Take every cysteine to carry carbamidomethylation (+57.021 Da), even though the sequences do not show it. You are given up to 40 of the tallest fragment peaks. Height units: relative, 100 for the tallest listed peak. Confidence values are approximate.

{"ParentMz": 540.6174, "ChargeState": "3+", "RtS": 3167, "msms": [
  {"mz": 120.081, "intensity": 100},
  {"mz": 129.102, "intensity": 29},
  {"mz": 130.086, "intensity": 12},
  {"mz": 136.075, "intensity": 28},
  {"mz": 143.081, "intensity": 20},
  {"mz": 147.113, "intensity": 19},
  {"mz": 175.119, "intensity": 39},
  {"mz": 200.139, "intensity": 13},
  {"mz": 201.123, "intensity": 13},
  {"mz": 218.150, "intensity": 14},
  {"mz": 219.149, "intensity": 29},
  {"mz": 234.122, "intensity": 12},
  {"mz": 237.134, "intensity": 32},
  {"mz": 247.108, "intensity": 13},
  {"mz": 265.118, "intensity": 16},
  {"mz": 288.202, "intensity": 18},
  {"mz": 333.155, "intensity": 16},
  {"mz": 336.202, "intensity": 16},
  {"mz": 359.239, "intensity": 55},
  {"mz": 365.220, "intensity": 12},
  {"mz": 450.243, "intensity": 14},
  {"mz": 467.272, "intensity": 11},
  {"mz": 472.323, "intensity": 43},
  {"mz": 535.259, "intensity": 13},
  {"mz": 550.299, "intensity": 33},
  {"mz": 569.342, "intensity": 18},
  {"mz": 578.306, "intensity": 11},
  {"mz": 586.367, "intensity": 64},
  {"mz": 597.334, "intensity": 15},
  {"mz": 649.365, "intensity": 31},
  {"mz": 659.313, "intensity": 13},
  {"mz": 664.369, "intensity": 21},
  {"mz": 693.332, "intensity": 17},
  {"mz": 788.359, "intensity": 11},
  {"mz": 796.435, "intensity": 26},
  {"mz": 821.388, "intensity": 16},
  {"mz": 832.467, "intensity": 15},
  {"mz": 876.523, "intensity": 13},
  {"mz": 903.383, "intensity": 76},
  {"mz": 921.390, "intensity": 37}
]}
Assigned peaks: [(175.12, "y1 +R"), (288.20, "y2 +I"), (359.24, "y3 +A"), (472.32, "y4 +L"), (586.37, "y5 +N"), (664.37, "y11++"), (921.39, "b7"), (569.34, "y5-NH3"), (659.31, "b5-H2O"), (788.36, "b6-H2O"), (903.38, "b7-H2O"), (265.12, "a2"), (136.08, "immonium Y")]
Top hit: EYVREEDINLAIR (almost certain)
PTMs: none
Monoisotopic mass: 1618.8315 Da
Mass error: -0.7 ppm
Backbone bonds with an ion: 7 of 12
Organism: Nasonia vitripennis
Stretches of unproven order: E1-Y2, V3-D7
Another precursor seems to contribute: VHVNQDQFVNAFAK [z=3] - y1 147.11, y2 218.15, b2 237.13, b3 336.20, y3 365.22, b4 450.24, y5 550.30, b5 578.31, y6 649.37, b6 693.33, y7 796.44, b7 821.39

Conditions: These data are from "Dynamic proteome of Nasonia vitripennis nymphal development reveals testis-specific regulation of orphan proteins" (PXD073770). Sample species: Nasonia vitripennis. The proteins had been digested by trypsin. The measurements were made on Q Exactive HF.